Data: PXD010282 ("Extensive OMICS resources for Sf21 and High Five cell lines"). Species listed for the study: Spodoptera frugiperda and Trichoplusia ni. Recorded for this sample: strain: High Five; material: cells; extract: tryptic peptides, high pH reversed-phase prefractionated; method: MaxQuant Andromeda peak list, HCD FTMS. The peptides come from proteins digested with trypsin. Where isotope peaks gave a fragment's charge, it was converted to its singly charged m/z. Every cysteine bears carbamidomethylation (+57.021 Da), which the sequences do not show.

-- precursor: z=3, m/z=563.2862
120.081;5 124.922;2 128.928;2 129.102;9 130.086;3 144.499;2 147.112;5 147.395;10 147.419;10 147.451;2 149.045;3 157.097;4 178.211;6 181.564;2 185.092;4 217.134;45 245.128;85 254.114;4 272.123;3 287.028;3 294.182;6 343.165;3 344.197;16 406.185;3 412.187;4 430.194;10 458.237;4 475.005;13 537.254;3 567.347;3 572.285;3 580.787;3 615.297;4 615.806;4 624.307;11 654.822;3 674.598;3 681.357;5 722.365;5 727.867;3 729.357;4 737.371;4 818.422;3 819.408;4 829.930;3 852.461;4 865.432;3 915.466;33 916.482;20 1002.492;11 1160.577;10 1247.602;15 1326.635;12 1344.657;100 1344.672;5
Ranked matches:
1. PFVPSSASPHTNATFK - 99%
PTMs: none; Chemical formula: C77H114N20O23; Theoretical neutral mass: 1686.8366 Da; Mass error: +0.1 ppm; Residues whose order the peaks leave open: P1-F2, S6-A7, T11-T14
Ions assigned: [(147.112, "y1"), (294.182, "y2"), (681.357, "y6"), (818.422, "y7"), (915.466, "y8"), (458.237, "y8++"), (1002.492, "y9"), (1160.577, "y11"), (580.787, "y11++"), (1247.602, "y12"), (624.307, "y12++"), (1344.657, "y13"), (722.365, "y14++"), (245.128, "b2"), (344.197, "b3"), (129.102, "y1-H2O"), (130.086, "y1-NH3"), (615.297, "y12-H2O++"), (1326.635, "y13-H2O"), (217.134, "a2"), (157.097, "int. PS-CO"), (185.092, "int. PS"), (254.114, "int. PSS-H2O"), (272.123, "int. PSS"), (430.194, "int. PSSAS"), (120.081, "immonium F")]